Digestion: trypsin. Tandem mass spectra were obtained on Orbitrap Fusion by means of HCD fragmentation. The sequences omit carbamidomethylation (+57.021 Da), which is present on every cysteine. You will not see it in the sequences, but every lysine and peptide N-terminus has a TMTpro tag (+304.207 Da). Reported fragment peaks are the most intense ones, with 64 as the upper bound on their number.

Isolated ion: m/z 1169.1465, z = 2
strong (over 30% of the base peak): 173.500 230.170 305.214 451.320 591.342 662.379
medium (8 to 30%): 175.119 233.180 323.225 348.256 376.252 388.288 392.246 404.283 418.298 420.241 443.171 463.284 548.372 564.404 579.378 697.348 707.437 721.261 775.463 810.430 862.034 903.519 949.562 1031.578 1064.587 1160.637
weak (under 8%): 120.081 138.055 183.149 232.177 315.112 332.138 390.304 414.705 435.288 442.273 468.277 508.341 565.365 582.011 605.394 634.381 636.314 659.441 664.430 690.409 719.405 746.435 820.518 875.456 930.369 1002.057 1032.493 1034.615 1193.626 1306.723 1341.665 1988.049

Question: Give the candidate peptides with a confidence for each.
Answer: SAQALQQLEDELQQK - 99%

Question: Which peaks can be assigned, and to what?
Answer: cleaved tag 305.214 | b(1) 392.246 | a(2) 435.288 | y(1) 451.320 | b(2) 463.284 | y(2) 579.378 | b(3) 591.342 | a(4) 634.381 | b(4) 662.379 | y(3)-NH3 690.409 | y(3) 707.437 | b(5) 775.463 | y(4) 820.518 | b(6) 903.519 | y(5) 949.562 | b(7) 1031.578 | y(6) 1064.587 | precursor-NH3(2+) 1160.637 | y(7) 1193.626 | y(8) 1306.723